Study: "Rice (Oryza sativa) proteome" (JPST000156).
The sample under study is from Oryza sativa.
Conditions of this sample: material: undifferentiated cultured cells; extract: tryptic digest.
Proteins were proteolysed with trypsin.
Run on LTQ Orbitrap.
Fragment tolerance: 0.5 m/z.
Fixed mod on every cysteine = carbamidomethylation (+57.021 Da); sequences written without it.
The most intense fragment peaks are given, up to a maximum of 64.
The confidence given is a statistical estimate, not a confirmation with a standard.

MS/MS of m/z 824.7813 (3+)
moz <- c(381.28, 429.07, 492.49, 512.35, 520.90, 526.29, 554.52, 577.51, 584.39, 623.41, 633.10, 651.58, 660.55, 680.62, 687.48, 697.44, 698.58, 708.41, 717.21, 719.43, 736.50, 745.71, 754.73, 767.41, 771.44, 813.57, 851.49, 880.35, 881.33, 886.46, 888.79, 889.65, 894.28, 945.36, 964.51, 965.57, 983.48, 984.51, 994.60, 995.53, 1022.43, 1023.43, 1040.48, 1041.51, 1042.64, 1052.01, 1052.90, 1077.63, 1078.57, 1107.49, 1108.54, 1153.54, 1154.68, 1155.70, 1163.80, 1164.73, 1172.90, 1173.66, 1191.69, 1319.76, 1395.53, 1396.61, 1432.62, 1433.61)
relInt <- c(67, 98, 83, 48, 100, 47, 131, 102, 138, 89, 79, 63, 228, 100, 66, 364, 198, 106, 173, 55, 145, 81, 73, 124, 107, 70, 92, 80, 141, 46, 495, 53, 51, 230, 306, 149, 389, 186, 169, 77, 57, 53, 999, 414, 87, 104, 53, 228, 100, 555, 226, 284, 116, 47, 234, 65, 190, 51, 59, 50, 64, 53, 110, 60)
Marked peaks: y4 (526.29); y6 +NM (771.44); y7 +D (886.46); y8 +P (983.48); y8++ (492.49); y9 +G (1040.48); y9++ (520.90); y10 +L (1153.54); y10++ (577.51); y12 +NQ (1395.53); y16++ (888.79); y17++ +L (945.36); y18++ +V (994.60); y19++ +D (1052.01); y21++ +LQ (1172.90); b5 (584.39); b6 +L (697.44); b9 +PGI (964.51); b10 +I (1077.63); b11 +N (1191.69); b12 +Q (1319.76); b12++ (660.55); b13++ +L (717.21); b14++ +G (745.71); b20++ (1107.49); y9-H2O (1022.43); b12-H2O++ (651.58); b14-H2O++ (736.50); b13-NH3++ or b13-H2O++ (708.41); b8 or b16++ (851.49); b21++ or y21-H2O++ (1163.80); b9 M+1 (965.57); y8 M+1 (984.51); y9 M+1 (1041.51); b10 M+1 (1078.57); y10 M+1 (1154.68); y12 M+1 (1396.61)
Shortlist: {"KLQDVLPGIINQLGPDNMEHLK": "99%"}
Chemical formula: C109H182N30O33S; Monoisotopic mass: 2471.3206 Da; Mass error: +0.6 ppm; Share of listed intensity explained: 76%; Bond coverage: 15 of 21; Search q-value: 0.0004; Order not fixed by the main ion series: L2-Q3, P7-I9, N17-M18, E19-H20, L21-K22